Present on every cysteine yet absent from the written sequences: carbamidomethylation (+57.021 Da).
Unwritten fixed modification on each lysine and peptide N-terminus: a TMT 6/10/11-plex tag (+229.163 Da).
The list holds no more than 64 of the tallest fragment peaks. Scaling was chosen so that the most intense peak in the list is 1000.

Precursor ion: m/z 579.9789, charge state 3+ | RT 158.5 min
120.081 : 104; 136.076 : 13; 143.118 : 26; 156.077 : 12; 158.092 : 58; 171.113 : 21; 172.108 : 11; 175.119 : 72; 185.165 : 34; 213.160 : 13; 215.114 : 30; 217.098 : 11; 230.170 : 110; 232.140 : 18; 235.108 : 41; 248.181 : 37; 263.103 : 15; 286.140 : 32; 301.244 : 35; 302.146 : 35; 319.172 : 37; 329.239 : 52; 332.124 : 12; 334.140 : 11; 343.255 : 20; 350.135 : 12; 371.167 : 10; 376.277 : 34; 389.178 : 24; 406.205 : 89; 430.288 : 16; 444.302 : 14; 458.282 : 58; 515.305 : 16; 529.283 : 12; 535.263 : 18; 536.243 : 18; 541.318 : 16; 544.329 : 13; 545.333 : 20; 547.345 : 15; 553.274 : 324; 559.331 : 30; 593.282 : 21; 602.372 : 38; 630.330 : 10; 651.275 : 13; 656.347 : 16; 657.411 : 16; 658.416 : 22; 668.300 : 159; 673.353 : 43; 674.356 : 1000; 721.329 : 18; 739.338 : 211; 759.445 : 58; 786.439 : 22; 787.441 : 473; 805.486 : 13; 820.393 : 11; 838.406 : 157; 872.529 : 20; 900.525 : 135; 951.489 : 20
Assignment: VETDIIVADFSSGR (0.99)
Theoretical neutral mass: 1736.9148 Da
Error: +0.1 ppm
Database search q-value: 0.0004
Species: Homo sapiens
Precursor neutral mass: 1736.915 Da
Explained peaks:
120.081 : 104 immonium F; 136.076 : 13 unknown; 143.118 : 26 internal VA-28; 156.077 : 12 unknown; 158.092 : 58 y1-17; 171.113 : 21 internal VA; 172.108 : 11 unknown; 175.119 : 72 y1; 185.165 : 34 internal IV-28; 213.160 : 13 internal IV; 215.114 : 30 y2-17; 217.098 : 11 internal FS-18; 230.170 : 110 intact tag; 232.140 : 18 y2; 235.108 : 41 internal FS; 248.181 : 37 unknown; 263.103 : 15 internal DF; 286.140 : 32 internal VAD; 301.244 : 35 a1; 302.146 : 35 y3-17; 319.172 : 37 y3; 329.239 : 52 b1; 332.124 : 12 internal DFS-18; 334.140 : 11 internal ADF; 343.255 : 20 unknown; 350.135 : 12 internal DFS; 371.167 : 10 unknown; 376.277 : 34 unknown; 389.178 : 24 y4-17; 406.205 : 89 y4; 430.288 : 16 a2; 444.302 : 14 unknown; 458.282 : 58 b2; 515.305 : 16 unknown; 529.283 : 12 unknown; 535.263 : 18 y5-18; 536.243 : 18 y5-17; 541.318 : 16 b3-18; 544.329 : 13 unknown; 545.333 : 20 unknown; 547.345 : 15 unknown; 553.274 : 324 y5; 559.331 : 30 b3; 593.282 : 21 unknown; 602.372 : 38 unknown; 630.330 : 10 unknown; 651.275 : 13 y6-17; 656.347 : 16 b4-18; 657.411 : 16 unknown; 658.416 : 22 unknown; 668.300 : 159 y6; 673.353 : 43 unknown; 674.356 : 1000 b4; 721.329 : 18 y7-18; 739.338 : 211 y7; 759.445 : 58 a5; 786.439 : 22 unknown; 787.441 : 473 b5; 805.486 : 13 unknown; 820.393 : 11 y8-18; 838.406 : 157 y8; 872.529 : 20 a6; 900.525 : 135 b6; 951.489 : 20 y9

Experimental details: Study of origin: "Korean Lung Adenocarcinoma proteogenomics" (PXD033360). Taxon: Homo sapiens. The protein sample was treated with trypsin for digestion. Acquired on Q Exactive with HCD.